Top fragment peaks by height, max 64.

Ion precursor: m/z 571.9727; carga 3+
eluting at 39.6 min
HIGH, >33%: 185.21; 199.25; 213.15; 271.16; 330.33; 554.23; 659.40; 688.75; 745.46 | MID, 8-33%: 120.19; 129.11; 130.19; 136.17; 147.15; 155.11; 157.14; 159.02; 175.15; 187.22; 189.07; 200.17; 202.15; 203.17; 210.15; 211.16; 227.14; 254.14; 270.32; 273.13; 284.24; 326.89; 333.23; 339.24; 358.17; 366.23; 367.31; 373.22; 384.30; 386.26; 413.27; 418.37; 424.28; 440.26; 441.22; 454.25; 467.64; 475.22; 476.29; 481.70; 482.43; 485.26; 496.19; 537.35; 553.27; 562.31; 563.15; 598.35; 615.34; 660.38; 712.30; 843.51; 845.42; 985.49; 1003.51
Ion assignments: 147.15 -> y1 +K, 418.37 -> y4 +PSS, 475.22 -> y5 +G, 562.31 -> y6 +S, 659.40 -> y7 +P, 330.33 -> y7^2+, 845.42 -> y9 +GE, 1003.51 -> y11 +GT, 615.34 -> y13^2+ +IL, 213.15 -> b2 +VI, 284.24 -> b3 +A, 485.26 -> b5 +SN, 598.35 -> b6 +I, 129.11 -> y1-H2O, 185.21 -> a2, 660.38 -> y7 M+1
First choice: VIASNILGTGEPSGPSSK
Confidence in the match: confident
Formula: C73H124N20O27; Matched intensity: 36%; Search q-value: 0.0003; Protein match: Contactin-2 (CNTN2, Q02246); Order not fixed by the main ion series: V1-I2, S4-N5, G8-T9, G10-E11, P15-S17

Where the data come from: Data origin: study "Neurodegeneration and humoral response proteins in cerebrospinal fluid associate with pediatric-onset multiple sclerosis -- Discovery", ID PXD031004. Origin (species): Homo sapiens. Sample conditions: material: cerebrospinal fluid; time: first demyelinating attack. The proteins were cleaved with trypsin. Acquired on Orbitrap Fusion. Expect fragment mass errors of up to 0.5 m/z.